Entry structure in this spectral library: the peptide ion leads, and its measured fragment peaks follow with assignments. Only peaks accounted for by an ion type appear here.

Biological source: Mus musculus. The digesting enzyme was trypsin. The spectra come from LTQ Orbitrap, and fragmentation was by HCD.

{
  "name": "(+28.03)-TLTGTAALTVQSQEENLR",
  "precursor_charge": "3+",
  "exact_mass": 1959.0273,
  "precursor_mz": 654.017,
  "mz_values": [175.1189, 493.2415, 531.2941, 555.3137, 573.3248, 644.3669, 660.3310, 788.3857, 875.4226, 985.4761, 986.4611, 1003.4682, 1102.5515, 1103.5531, 1203.5908],
  "intensity_values": [1.00, 0.16, 0.26, 0.18, 0.35, 0.52, 0.25, 0.18, 0.89, 0.28, 0.37, 0.56, 0.19, 0.19, 0.18],
  "assignment": ["y1", "y8-H2O++", "y4", "b6-H2O", "b6", "b7", "y5", "y6", "y7", "y8-H2O", "y8-NH3", "y8", "y9", "y9 isotope", "y10"]
}
Confidence: 90%

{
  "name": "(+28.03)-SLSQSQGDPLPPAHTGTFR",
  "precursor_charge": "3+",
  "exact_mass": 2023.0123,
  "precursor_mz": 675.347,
  "mz_values": [110.0707, 116.0700, 141.1019, 158.0916, 169.0965, 175.1190, 201.1585, 216.0967, 301.1152, 359.6854, 443.7292, 480.2562, 492.2565, 540.2907, 581.3000, 718.3644, 789.4063, 813.3740, 831.3864, 886.4572, 966.4890, 983.5065, 1193.6461],
  "intensity_values": [0.24, 0.12, 0.10, 0.12, 0.13, 0.89, 0.18, 0.12, 0.12, 0.15, 0.18, 0.13, 0.52, 0.78, 0.24, 0.20, 0.21, 0.11, 0.35, 0.67, 0.22, 1.00, 0.23],
  "assignment": ["imm H", "b1", "PA-CO internal", "y1-NH3", "PA internal", "y1", "a2", "SQ internal", "QGD internal", "y6++", "y8++", "y4", "y9++", "y10-NH3++", "y5", "y6", "y7", "b8-H2O", "b8", "y8", "y9-NH3", "y9", "y11"]
}
Confidence: 90%

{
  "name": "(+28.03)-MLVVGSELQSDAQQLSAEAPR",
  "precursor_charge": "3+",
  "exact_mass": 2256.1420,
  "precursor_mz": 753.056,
  "mz_values": [132.0843, 159.0757, 175.1190, 200.1017, 201.0866, 203.0656, 242.1515, 245.1671, 255.1452, 257.1237, 272.1716, 273.1630, 274.1032, 313.1138, 331.1257, 343.2088, 363.6958, 372.2316, 402.1602, 427.2310, 443.3027, 471.3001, 528.3225, 543.2891, 597.3458, 612.3109, 615.3577, 630.3206, 716.4042, 726.3844, 743.4063, 744.3940, 853.4526, 854.4460, 857.4771, 871.4644, 981.5159, 982.4909, 985.5359, 999.5249, 1070.5588, 1168.5707, 1185.5836, 1272.6224],
  "intensity_values": [0.73, 0.07, 0.25, 0.10, 0.04, 0.09, 0.12, 0.10, 0.27, 0.07, 0.41, 0.49, 0.08, 0.09, 0.07, 0.56, 0.09, 0.83, 0.05, 0.04, 0.07, 0.47, 0.35, 0.27, 0.23, 0.06, 0.20, 0.92, 0.08, 0.69, 0.73, 1.00, 0.08, 0.13, 0.18, 0.51, 0.05, 0.16, 0.07, 0.26, 0.26, 0.05, 0.12, 0.25],
  "assignment": ["a1", "SA internal", "y1", "AQ internal", "AE internal", "SD internal", "LQ internal", "a2", "y2-NH3", "QQ internal", "y2", "b2", "GSE internal", "QSD-H2O internal", "QSD internal", "y3", "y7-NH3++", "b3", "QSDA internal", "y8-H2O++", "a4", "b4", "b5", "y5", "b6-H2O", "y6-H2O", "b6", "y6", "a7", "b7-H2O", "y7", "b7", "y8-H2O", "y8-NH3", "b8", "y8", "y9-H2O", "y9-NH3", "b9", "y9", "y10", "y11-NH3", "y11", "y12"]
}
Confidence: 90%